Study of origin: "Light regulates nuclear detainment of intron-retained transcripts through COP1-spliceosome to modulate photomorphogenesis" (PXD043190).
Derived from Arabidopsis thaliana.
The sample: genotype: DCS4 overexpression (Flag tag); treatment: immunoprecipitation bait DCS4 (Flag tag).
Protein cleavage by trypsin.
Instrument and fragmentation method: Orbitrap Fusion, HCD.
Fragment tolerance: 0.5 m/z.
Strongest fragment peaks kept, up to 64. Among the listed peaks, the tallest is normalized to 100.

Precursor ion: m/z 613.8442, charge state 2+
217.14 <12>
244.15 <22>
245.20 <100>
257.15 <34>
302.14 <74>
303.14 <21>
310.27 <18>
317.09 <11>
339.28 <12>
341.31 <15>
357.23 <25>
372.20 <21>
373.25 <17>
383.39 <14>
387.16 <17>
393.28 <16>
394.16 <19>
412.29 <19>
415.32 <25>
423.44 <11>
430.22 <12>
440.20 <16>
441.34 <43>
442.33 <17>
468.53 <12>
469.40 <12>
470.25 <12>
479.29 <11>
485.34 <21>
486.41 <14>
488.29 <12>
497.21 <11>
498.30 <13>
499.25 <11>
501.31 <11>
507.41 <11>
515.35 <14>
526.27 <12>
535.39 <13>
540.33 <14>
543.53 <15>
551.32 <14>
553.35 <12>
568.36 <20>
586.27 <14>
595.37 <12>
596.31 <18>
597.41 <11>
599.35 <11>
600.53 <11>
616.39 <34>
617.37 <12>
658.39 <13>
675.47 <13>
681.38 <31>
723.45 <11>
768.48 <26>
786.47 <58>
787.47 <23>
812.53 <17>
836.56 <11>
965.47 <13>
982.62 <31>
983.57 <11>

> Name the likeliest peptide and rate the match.
GIMLGADQPVIL
Reliability: high
Other candidates: none close

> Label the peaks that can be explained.
ion	m/z
y2	245.20
b3	302.14
b4	415.32
y4	441.34
y4 isotope	442.33
b7	658.39
b8-H2O	768.48
b8	786.47
b8 isotope	787.47
y8	812.53
b10	982.62
b10 isotope	983.57

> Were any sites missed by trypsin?
None present.

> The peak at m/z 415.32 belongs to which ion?
The ion observed at m/z 415.32 is b4. It represents the first 4 residues (GIML), charge 1+.

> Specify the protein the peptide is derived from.
Malate dehydrogenase 1, cytoplasmic (MDH1, P93819), residues 28 to 39 (other genes whose proteins hold it: 6).